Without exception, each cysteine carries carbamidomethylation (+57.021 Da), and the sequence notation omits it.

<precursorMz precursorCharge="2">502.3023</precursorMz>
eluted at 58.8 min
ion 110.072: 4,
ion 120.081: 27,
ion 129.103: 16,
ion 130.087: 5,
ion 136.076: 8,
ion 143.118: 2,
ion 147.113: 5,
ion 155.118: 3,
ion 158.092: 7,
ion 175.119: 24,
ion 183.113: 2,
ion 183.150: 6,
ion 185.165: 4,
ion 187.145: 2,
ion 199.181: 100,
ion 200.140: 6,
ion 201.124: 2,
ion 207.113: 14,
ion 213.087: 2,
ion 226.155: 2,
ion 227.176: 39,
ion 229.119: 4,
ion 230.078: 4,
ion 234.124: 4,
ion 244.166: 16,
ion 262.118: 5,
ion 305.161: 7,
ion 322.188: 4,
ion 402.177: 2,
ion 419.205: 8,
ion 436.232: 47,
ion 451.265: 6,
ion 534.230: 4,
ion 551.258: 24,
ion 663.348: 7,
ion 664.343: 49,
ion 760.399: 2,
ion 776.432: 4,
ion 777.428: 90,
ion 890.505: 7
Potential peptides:
- LIILDNFR 99%
Molecular formula: C47H78N12O12
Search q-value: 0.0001
Protein match: Cytidylyltransferase (FUT82_00120, A0A0B7GWJ9)
Protein positions: 306-313
Precursor neutral mass: 1002.590 Da
Stretches of unproven order: none
What each peak is: 120.08 imm. F, 158.09 y1-NH3, 175.12 y1, 199.18 a2, 201.12 int. LD-CO, 227.18 b2, 229.12 int. LD, 230.08 int. DN, 234.12 int. NF-CO, 262.12 int. NF, 305.16 y2-NH3, 322.19 y2, 419.21 y3-NH3, 436.23 y3, 534.23 y4-NH3, 551.26 y4, 664.34 y5, 760.40 y6-NH3, 777.43 y6, 890.51 y7

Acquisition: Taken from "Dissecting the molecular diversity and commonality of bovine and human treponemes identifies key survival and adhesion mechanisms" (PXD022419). The sample: material: cell pellet. The protein sample was treated with trypsin for digestion. Spectra were acquired on Q Exactive.